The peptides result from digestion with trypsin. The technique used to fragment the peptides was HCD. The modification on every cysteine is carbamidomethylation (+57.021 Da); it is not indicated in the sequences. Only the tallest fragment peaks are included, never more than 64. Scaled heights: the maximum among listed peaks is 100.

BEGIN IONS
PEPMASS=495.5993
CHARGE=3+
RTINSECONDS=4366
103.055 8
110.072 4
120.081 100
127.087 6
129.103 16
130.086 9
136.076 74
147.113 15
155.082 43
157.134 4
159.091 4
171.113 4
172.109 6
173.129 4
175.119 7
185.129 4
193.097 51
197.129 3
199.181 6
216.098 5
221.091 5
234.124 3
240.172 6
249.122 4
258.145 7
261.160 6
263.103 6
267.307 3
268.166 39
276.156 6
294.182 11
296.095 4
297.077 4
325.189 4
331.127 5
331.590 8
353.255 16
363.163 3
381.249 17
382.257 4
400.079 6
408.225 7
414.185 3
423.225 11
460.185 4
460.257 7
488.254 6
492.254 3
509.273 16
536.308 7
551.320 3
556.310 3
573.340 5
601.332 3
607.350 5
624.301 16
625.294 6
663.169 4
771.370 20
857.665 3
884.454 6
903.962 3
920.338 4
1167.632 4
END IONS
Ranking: {"GYPGLIIFDTNFK": 0.99}
PTMs: none; Elemental formula: C72H105N15O19; Bond coverage: 10 of 12; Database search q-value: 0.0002; Stretches of unproven order: G1-Y2, G4-L5
Peak assignments: immonium F = 120.08; immonium Y = 136.08; a2 = 193.10; int PG = 155.08; int PGL = 268.17; y6 = 771.37; int PGLI = 381.25; y1-H2O = 129.10; y4 = 509.27; y5 = 624.30; y1 = 147.11; y2 = 294.18; y1-NH3 = 130.09; y3 = 408.23; a5 = 460.26; int IF = 261.16; int PG-CO = 127.09; b5 = 488.25; int FD = 263.10; y7 = 884.45; int DTN = 331.13; a6 = 573.34; int TN = 216.10; b2 = 221.09; y10 = 1167.63; int GL = 171.11; b6 = 601.33